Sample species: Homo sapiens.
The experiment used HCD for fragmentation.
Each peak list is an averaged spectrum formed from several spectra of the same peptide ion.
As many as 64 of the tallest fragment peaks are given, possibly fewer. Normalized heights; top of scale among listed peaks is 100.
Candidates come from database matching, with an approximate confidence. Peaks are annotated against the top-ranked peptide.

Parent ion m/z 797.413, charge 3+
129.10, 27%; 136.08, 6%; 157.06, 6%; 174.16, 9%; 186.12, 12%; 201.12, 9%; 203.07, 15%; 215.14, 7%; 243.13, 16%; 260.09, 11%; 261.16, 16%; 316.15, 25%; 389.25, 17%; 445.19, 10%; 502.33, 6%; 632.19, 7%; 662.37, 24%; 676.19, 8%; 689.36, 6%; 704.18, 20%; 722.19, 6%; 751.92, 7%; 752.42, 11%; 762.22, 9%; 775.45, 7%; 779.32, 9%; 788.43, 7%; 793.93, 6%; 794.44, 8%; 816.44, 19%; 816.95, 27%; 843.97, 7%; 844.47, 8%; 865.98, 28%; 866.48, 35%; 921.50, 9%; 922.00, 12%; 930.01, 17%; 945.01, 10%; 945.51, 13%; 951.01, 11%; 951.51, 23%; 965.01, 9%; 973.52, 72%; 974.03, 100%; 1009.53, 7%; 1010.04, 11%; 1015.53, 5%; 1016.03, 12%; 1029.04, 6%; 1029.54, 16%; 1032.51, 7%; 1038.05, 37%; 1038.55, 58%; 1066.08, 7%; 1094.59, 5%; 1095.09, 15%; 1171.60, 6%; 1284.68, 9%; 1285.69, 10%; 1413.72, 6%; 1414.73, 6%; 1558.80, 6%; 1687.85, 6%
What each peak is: y(2) +KN = 261.16, y(3) +K = 389.25, y(4) +L = 502.33, y(5) +C(cam) = 662.37, y(6) +I = 775.45, y(12)²⁺ = 751.92, y(13)²⁺ +E = 816.44, y(14)²⁺ +V = 865.98, y(15)²⁺ +Q = 930.01, y(16)²⁺ +S = 973.52, y(17)²⁺ +E = 1038.05, y(18)²⁺ +L = 1094.59, b(2) +SD = 203.07, b(3) +L = 316.15, b(4) +E = 445.19, y(10)-NH3 = 1285.69, y(15)-NH3²⁺ = 921.50, y(16)-NH3²⁺ = 965.01, y(17)-H2O²⁺ = 1029.04, y(17)-NH3²⁺ = 1029.54, y(12)²⁺ 13C = 752.42, y(13)²⁺ 13C = 816.95, y(14)²⁺ 13C = 866.48, y(15)-NH3²⁺ 13C = 922.00, y(16)²⁺ 13C = 974.03, y(17)²⁺ 13C = 1038.55
Best match: SDLESQVESLREELIC(cam)LKKN - secure
PTMs: carbamidomethylation on C16; Chemical formula: C100H172N28O37S; Backbone bonds with an ion: 12 of 19; Protein match: Keratin, type I cuticular Ha4 (KRT34, O76011); Position in protein: 174-193; Order not shown by the fragments: S1-D2, S9-L14, K19-N20